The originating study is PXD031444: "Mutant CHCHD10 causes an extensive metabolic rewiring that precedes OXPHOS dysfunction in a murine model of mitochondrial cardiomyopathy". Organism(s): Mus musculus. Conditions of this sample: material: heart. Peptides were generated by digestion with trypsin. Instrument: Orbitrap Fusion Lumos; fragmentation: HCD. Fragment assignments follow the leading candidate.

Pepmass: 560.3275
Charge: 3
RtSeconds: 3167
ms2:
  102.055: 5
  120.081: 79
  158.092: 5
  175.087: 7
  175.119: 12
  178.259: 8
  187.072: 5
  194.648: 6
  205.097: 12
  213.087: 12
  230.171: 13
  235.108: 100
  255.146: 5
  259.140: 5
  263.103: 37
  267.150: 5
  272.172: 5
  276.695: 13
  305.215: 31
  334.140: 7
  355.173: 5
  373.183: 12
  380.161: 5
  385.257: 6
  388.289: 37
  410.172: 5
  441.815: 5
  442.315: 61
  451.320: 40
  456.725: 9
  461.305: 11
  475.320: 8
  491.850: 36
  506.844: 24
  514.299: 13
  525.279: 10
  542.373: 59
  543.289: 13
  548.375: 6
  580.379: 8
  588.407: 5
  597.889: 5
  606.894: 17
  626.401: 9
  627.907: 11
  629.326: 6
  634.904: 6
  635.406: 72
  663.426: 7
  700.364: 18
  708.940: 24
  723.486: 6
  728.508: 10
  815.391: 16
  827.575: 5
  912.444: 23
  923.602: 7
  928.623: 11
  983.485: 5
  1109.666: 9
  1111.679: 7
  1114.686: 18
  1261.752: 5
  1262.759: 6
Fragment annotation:
  102.055 immonium E
  120.081 immonium F
  187.072 int(GE)
  205.097 int(FG)
  235.108 a2
  263.103 b2
  305.215 cleaved tag
  334.140 int(FGE)
  410.172 b3
  442.315 y2++
  451.320 y1
  491.850 y3++
  542.373 y4++
  597.889 y5-H2O++
  606.894 y5++
  626.401 y6-H2O++
  635.406 y6++
  708.940 y7++
Hits: {"DFFGETVK[TMTpro]K[TMTpro]": "confident"}
Modifications: a TMTpro tag on K8 and a TMTpro tag on K9; Monoisotopic mass: 1677.9587 Da; Mass error: +1.2 ppm; Explained intensity: 57%; Cleavages seen: 7 of 8; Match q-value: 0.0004; Protein's organism: Mus musculus; Stretches of unproven order: D1-F2